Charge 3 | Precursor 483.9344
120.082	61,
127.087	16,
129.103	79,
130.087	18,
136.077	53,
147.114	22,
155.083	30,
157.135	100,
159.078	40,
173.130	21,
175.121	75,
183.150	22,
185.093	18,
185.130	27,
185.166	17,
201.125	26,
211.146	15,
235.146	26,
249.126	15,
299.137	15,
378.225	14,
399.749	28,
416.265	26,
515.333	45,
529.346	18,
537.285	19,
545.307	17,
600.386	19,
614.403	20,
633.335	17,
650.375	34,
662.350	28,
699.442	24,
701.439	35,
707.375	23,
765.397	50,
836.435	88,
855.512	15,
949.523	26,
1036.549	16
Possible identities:
- AITGASLADIM[+31.9898]AKR (90%)
Mods: dioxidation on M11 | Explained intensity: 36% | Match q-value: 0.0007 | Taxon: Homo sapiens | Neutral mass: 1448.781 Da | Order taken from the database: A1-I2, T3-A5, M11-K13
Fragment matches: 157.14 = a2, 175.12 = y1, 185.13 = b2, 537.29 = y4, 633.34 = y12^2, 650.38 = y5, 765.40 = y6, 836.44 = y7, 949.52 = y8, 1036.55 = y9

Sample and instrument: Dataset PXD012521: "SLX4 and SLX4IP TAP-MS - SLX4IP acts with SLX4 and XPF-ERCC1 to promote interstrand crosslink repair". Taxon: Homo sapiens. The protease used was trypsin. The instrument in this experiment was Q Exactive; ions were fragmented by HCD.